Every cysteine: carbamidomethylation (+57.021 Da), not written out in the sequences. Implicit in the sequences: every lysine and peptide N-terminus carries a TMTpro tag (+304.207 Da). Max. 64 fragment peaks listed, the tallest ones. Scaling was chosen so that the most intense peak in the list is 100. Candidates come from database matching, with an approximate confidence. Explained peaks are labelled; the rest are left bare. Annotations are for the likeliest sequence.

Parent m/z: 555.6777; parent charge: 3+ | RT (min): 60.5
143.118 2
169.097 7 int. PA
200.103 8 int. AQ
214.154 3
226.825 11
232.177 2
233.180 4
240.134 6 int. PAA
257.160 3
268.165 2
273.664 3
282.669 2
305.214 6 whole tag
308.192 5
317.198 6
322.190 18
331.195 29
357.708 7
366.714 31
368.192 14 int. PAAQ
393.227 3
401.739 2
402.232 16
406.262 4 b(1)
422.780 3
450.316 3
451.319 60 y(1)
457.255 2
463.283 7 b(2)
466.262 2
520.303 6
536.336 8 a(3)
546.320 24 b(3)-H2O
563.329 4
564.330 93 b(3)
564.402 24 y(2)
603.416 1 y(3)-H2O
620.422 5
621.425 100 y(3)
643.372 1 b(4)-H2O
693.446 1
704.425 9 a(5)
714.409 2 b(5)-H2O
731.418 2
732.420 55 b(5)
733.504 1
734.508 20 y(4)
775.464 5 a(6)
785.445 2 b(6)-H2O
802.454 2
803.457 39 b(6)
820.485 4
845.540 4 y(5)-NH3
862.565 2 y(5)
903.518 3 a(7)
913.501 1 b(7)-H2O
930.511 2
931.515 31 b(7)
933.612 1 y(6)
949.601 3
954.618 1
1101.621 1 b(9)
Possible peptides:
  TGTPAAQIGLK (high, 99%)
Chemical formula: C62[13C]14H131N15[15N]4O21 | Calculated mass: 1664.0118 Da | Intensity explained: 74% | Backbone bonds with an ion: 9 of 10 | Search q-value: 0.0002 | Observed mass: 1664.011 Da

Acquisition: For digestion, trypsin was used. Acquisition instrument: Orbitrap Fusion Lumos.